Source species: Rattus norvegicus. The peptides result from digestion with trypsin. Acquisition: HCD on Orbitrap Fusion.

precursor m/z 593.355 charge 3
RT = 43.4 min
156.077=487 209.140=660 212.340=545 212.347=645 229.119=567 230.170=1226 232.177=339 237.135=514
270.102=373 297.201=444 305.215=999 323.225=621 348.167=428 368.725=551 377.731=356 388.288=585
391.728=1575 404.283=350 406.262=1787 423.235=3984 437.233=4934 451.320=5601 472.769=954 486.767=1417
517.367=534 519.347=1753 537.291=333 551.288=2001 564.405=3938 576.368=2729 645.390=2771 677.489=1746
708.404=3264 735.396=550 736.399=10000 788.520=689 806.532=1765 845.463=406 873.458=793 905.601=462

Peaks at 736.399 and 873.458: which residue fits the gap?
Gap: 137.059 | Match: histidine (H) | Residue mass: 137.059

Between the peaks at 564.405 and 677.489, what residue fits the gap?
The separation is 113.084, consistent with leucine or isoleucine (L/I) at residue mass 113.084.

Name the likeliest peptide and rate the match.
[TMTpro]-TLGC[Carbamidomethyl]HVEILK[TMTpro] 0.99

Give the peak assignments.
int. HV-CO 209.140
int. VE 229.119
int. HV 237.135
tag ion 305.215
b1 406.262
b5++ 437.233
y1 451.320
b6++ 486.767
b2 519.347
b7++ 551.288
y2 564.405
b3 576.368
y3 677.489
a4 708.404
b4 736.399
y4-H2O 788.520
y4 806.532
a5 845.463
b5 873.458
y5 905.601

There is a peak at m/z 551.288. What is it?
Identity of m/z 551.288: b7++ - the first 7 residues (TLGCHVE), charge 2+.

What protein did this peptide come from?
C-Maf-inducing protein (Cmip, A0A0G2JYB9), residues 452 to 461 (other genes whose proteins hold it: 1).